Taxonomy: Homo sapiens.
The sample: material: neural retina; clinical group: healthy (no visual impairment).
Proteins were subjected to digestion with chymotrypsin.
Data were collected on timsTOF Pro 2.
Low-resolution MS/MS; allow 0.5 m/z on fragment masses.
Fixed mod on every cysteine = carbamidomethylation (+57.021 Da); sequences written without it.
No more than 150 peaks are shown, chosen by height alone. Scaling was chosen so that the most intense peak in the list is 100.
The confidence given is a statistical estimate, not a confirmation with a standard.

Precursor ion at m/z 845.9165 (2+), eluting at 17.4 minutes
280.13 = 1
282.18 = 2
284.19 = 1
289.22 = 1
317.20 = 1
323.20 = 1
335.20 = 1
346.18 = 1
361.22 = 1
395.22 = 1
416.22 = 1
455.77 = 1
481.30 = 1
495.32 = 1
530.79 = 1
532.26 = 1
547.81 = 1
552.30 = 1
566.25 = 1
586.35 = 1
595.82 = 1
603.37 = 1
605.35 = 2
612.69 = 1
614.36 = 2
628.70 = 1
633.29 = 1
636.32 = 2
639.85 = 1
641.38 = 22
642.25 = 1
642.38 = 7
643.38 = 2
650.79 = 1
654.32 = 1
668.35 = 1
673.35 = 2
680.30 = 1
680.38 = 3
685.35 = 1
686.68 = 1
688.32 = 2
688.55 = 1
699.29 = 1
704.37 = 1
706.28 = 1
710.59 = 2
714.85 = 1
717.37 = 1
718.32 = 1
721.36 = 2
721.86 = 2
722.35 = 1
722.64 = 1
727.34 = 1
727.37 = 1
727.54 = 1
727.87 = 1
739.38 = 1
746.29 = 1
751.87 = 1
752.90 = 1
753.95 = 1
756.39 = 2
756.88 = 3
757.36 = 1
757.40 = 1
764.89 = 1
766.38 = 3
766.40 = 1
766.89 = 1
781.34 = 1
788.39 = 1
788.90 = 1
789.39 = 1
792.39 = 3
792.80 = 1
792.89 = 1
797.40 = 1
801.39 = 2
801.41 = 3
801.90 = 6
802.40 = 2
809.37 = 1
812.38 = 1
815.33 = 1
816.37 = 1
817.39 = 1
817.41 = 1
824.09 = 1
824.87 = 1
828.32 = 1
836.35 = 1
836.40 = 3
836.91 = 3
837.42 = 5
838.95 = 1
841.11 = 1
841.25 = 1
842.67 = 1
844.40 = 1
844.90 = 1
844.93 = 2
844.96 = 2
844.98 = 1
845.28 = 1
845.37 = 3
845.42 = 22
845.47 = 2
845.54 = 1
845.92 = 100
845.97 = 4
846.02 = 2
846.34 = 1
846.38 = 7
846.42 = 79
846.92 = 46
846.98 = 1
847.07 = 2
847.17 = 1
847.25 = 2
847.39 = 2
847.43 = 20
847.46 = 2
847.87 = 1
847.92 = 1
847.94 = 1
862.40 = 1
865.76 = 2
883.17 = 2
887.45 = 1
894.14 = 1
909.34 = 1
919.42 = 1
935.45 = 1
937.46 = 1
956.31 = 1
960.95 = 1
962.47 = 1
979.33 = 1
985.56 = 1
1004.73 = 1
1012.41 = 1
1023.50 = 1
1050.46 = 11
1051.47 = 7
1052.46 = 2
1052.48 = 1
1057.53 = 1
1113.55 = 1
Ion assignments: y3 +KAA at 289.22; y7 at 641.38; y8 +D at 756.39; b6 at 586.35; b7 +S at 673.35; b9 +FD at 935.45; b10 +D at 1050.46; b16^2 at 801.41; parent-H2O^2 at 836.91; y7 M+1 at 642.25; b10 M+1 at 1051.47
Leading candidate: KGEATVSFDDPPSAKAA
Match confidence: very high, 99%
Molecular formula: C73H115N19O27
Theoretical neutral mass: 1689.8210 Da
Error: -1.5 ppm
Specificity: one end was not made by the enzyme
Stretches of unproven order: K1-V6, F8-D9, P11-A14, K15-A16